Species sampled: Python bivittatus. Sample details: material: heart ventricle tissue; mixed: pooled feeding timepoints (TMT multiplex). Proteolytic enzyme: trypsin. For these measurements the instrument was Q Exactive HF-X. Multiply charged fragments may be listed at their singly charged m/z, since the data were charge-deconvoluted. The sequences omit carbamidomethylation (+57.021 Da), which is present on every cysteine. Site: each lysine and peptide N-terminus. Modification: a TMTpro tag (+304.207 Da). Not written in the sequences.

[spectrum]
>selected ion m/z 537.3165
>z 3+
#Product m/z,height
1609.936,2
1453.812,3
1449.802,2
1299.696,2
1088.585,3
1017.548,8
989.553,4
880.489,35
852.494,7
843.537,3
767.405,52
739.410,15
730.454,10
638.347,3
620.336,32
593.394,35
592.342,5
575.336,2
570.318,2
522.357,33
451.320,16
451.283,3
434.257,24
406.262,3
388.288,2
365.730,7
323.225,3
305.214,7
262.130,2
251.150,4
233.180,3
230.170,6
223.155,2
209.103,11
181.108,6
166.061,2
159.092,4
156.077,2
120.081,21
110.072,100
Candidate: EWFLHAAK
Match confidence: confident, 99%
Modified residues: only the fixed ones | Formula: C65[13C]14H118N14[15N]4O17 | Calculated mass: 1608.9273 Da | Precursor mass error: +0.2 ppm | Source protein: Glucose-6-phosphate isomerase (GPI, A0A9F2WK37) | Taxon: Python bivittatus | Neutral mass: 1608.928 Da
Fragment annotation: 110.07 imm. H, 120.08 imm. F, 159.09 imm. W, 181.11 internal-HA-28, 209.10 internal-HA, 223.16 internal-LH-28, 251.15 internal-LH, 305.21 cleaved tag, 365.73 y4^2, 406.26 a1, 434.26 b1, 451.32 y1, 522.36 y2, 592.34 a2, 593.39 y3, 620.34 b2, 730.45 y4, 739.41 a3, 767.41 b3, 843.54 y5, 852.49 a4, 880.49 b4, 989.55 a5, 1017.55 b5, 1088.59 b6, 1609.94 precursor